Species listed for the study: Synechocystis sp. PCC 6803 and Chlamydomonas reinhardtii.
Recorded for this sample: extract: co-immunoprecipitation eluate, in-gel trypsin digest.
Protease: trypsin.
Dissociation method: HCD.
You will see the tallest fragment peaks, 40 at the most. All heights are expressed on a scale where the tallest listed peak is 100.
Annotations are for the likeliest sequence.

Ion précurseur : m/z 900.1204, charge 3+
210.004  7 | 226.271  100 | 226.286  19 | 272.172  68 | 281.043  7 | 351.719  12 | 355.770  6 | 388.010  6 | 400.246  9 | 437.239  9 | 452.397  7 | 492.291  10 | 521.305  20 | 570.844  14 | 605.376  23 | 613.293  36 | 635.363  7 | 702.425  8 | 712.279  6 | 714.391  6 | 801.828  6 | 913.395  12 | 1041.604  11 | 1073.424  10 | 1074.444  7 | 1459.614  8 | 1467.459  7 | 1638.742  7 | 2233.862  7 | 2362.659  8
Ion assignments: 272.172 y(2), 613.293 y(5), 913.395 y(8), 1073.424 y(9), 1459.614 y(13), 492.291 b(5), 605.376 b(6), 702.425 b(7), 351.719 b(7)^2, 400.246 b(8)^2, 1041.604 b(10), 521.305 b(10)^2, 570.844 b(11)^2, 437.239 int PPIE
Rank 1: GLHALLPPIEVVEGSIC[Carbamidomethyl]NADPEDPR
Probability: 90%
Modified residues: carbamidomethylation on C17; Elemental formula: C117H188N32O39S; Calculated monoisotopic mass: 2697.3432 Da; Precursor mass error: -1.4 ppm; Intensity explained: 54%; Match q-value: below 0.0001; Source protein: Mg-protoporphyrin IX chelatase (CHLRE_05g242000v5, A8I531); Residues: 129-153; Protein's organism: Chlamydomonas reinhardtii; Stretches of unproven order: G1-L5, I9-E10, E13-I16, N18-D20, P21-D23, P24-R25